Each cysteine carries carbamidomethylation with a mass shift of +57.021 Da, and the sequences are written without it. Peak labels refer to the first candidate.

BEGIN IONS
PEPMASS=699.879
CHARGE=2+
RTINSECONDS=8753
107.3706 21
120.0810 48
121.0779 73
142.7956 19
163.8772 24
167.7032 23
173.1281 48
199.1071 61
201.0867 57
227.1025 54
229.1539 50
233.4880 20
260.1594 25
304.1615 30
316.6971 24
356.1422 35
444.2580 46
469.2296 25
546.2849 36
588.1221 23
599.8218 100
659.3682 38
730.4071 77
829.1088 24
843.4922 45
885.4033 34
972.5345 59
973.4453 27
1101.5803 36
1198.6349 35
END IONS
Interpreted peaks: 599.8218 y10 2+, 730.4071 y6, 199.1071 int(PE-CO), 972.5345 y8, 227.1025 int(PE), 173.1281 a2, 843.4922 y7, 659.3682 y5, 546.2849 y4, 1101.5803 y9, 1198.6349 y10, 356.1422 int(PEE), 304.1615 y2, 469.2296 int(PEEL)
Peptide matches:
- LSPEELAILEER (prob. 99%)
Modifications: none
Elemental formula: C61H103N15O22
Calculated mass: 1397.7402 Da
Matched intensity: 56%
Bond coverage: 8 of 11
Organism: Physcomitrium patens
Observed mass: 1397.743 Da
Order taken from the database: L1-S2, L9-E10, E11-R12

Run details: Sample organism: Physcomitrium patens. The sample: material: protonema; treatment: high light; time: 1 h; mixed genotypes: wild type background (plastid roGFP2 sensor line) and gr1 knockout. Digested with trypsin. The fragmentation method was HCD, and the measurements were made on Q Exactive.